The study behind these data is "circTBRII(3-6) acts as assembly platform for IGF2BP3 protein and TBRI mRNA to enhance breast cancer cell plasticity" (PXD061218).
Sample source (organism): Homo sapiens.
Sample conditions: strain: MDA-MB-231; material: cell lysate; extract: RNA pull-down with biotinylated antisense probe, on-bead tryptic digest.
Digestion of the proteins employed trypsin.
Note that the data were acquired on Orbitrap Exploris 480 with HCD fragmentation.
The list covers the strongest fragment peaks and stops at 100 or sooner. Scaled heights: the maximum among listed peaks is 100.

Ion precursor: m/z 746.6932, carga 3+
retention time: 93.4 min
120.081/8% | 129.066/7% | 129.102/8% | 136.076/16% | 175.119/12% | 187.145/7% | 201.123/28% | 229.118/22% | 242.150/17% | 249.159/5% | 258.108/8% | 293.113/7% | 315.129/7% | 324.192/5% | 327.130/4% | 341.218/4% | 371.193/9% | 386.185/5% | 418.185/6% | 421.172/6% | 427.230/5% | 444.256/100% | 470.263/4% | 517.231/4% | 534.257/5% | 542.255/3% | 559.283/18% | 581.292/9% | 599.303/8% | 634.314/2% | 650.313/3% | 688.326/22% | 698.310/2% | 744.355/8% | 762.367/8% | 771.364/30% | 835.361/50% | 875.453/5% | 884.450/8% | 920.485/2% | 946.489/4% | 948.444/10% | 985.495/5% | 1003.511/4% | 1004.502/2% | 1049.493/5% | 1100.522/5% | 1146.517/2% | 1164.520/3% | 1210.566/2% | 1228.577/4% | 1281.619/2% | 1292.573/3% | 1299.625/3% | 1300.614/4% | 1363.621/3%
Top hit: EVLQEYIAGADTIM[Oxidation]EDPATR (99%)
Modifications: oxidation on M14
Protein match: TATA-binding protein-associated factor 172 (BTAF1, O14981)
Position in protein: 651-670
Observed mass: 2237.058 Da
Labelled peaks: internal AG = 129.066; immonium Y = 136.076; y1+ = 175.119; a2+ = 201.123; b2+ = 229.118; internal LQ = 242.150; internal QE = 258.108; internal EY = 293.113; internal AGAD = 315.129; b3-H2O+ = 324.192; internal VLQ = 341.218; internal LQE = 371.193; y7-CH4SO++ = 386.185; y7++ = 418.185; internal QEY = 421.172; y4-NH3+ = 427.230; y4+ = 444.256; b4+ = 470.263; internal LQEY = 534.257; y5-NH3+ = 542.255; y5+ = 559.283; b5-H2O+ = 581.292; b5+ = 599.303; y6+ = 688.326; b6-H2O+ = 744.355; b6+ = 762.367; y7-CH4SO+ = 771.364; y7+ = 835.361; b7+ = 875.453; y8-CH4SO+ = 884.450; b8+ = 946.489; y8+ = 948.444; b9-H2O+ = 985.495; b9+ = 1003.511; y9+ = 1049.493; y10-CH4SO+ = 1100.522; y10-H2O+ = 1146.517; y10+ = 1164.520; y12-CH4SO+ = 1228.577; y12+ = 1292.573; y13-CH4SO+ = 1299.625; y13+ = 1363.621